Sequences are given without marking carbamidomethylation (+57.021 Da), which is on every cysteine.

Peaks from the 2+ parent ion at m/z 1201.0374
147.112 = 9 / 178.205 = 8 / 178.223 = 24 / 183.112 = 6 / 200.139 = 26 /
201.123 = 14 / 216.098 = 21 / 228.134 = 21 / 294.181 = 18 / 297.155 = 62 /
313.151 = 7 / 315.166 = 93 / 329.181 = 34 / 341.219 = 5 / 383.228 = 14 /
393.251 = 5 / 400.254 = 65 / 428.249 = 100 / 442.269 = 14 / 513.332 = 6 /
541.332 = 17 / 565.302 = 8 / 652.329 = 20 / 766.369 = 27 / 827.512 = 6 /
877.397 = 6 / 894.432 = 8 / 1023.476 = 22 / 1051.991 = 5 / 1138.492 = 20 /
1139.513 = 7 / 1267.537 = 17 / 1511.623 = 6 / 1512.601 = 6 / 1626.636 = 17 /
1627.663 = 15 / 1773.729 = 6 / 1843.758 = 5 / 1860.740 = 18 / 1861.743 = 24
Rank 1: VTNIISFDDEEDEQNSGDVFK
Probability: 99%
Theoretical neutral mass: 2400.0605 Da
Precursor mass error: -0.1 ppm
Intensity explained: 91%
Precursor neutral mass: 2400.060 Da
Residues whose order the peaks leave open: V1-T2, D9-E10, G17-D18
Peak annotations: 428.249 b4, 315.166 b3, 400.254 a4, 297.155 b3-H2O, 329.181 int TNI, 766.369 y7, 200.139 int NI-CO, 1861.743 y16 isotope, 1023.476 y9, 228.134 int NI, 216.098 int TN, 1138.492 y10, 652.329 y6, 1860.740 y16, 294.181 y2, 1626.636 y14, 1267.537 y11, 541.332 b5, 1627.663 y14 isotope, 201.123 b2, 442.269 int TNII, 147.112 y1, 894.432 y8, 565.302 y5, 1139.513 y10 isotope, 1511.623 y13, 1773.729 y15, 183.112 b2-H2O, 877.397 y8-NH3, 513.332 a5, 341.219 int NII, 393.251 y3

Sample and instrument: The sample: run type: standard; material: synthetic tryptic peptide pool. These are HCD spectra acquired on Orbitrap Fusion ETD. Origin: chemical peptide synthesis.